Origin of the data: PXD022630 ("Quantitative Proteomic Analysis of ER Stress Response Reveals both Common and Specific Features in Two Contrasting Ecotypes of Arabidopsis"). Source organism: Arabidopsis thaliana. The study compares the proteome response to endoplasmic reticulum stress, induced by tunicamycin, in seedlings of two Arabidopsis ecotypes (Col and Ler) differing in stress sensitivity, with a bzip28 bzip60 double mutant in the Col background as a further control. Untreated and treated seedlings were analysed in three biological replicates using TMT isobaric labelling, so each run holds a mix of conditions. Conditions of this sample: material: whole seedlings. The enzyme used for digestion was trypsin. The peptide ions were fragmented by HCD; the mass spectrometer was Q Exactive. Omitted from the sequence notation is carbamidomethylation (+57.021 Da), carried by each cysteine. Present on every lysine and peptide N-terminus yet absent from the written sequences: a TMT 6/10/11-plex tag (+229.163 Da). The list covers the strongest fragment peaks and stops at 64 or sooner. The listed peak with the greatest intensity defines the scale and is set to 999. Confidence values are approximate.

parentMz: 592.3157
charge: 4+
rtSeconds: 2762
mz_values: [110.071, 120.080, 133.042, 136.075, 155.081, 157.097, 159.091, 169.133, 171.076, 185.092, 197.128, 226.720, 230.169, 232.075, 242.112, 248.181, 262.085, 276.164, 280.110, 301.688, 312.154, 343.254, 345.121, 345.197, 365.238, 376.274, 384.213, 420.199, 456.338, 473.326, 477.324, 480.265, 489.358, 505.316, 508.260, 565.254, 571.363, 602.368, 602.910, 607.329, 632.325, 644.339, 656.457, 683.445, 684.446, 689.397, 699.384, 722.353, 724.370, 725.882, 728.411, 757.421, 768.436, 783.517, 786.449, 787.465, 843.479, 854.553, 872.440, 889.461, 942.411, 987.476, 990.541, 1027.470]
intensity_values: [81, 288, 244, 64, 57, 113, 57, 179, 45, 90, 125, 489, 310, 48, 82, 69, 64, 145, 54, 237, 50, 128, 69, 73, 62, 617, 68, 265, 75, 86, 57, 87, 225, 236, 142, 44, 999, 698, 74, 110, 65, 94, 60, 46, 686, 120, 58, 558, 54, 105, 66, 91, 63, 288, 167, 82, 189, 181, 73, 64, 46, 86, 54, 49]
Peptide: LLDIVACTTCFGPSPEK (confidence 0.99)
PTMs: only the fixed ones
Molecular formula: C99[13C]8H174N22[15N]2O31S2
Calculated monoisotopic mass: 2365.2427 Da
Precursor mass error: -3.8 ppm
Share of listed intensity explained: 60%
Bonds covered: 13 of 16
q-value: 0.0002
Order taken from the database: C7-C10
Ions assigned: [(120.080, "F immonium"), (133.042, "C(cam) immonium"), (155.081, "GP internal"), (157.097, "PS-CO internal"), (185.092, "PS internal"), (230.169, "intact tag"), (232.075, "AC internal"), (242.112, "GPS internal"), (262.085, "CT internal"), (301.688, "y3++"), (343.254, "b1"), (376.274, "y1"), (456.338, "b2"), (505.316, "y2"), (571.363, "b3"), (602.368, "y3"), (656.457, "a4"), (684.446, "b4"), (689.397, "y4"), (768.436, "y5-H2O"), (783.517, "b5"), (786.449, "y5"), (787.465, "y5 M+1"), (843.479, "y6"), (854.553, "b6"), (990.541, "y7")]